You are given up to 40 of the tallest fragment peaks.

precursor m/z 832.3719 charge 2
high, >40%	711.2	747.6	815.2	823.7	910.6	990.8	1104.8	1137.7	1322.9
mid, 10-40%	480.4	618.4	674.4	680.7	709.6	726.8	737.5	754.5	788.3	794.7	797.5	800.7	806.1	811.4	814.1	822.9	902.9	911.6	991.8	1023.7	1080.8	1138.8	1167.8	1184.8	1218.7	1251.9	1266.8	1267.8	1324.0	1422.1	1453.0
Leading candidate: PNWEGGLYEGDEAAR, probability 0.99
Theoretical neutral mass: 1662.7274 Da; Mass error: +1.1 ppm; Backbone bonds with an ion: 9 of 14; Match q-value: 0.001; Precursor neutral mass: 1662.729 Da
Assigned peaks: 618.4 y6; 737.5 b7-NH3; 747.6 y7; 754.5 b7; 823.7 prec-H2O(2+); 910.6 y8; 911.6 y8 isotope; 1023.7 y9; 1080.8 y10; 1137.7 y11; 1138.8 y11 isotope; 1218.7 b11; 1266.8 y12; 1267.8 y12 isotope; 1453.0 y13

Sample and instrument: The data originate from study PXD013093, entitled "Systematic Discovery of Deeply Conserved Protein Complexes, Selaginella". Biological source: Selaginella moellendorffii. Sample details: run type: fraction series; material: green tissue; extract: native protein extract, size exclusion chromatography; fraction: SEC fraction 26. Proteins were subjected to digestion with trypsin. The instrument used was Orbitrap Fusion Lumos. MS2 resolution: low (0.5 m/z tolerance).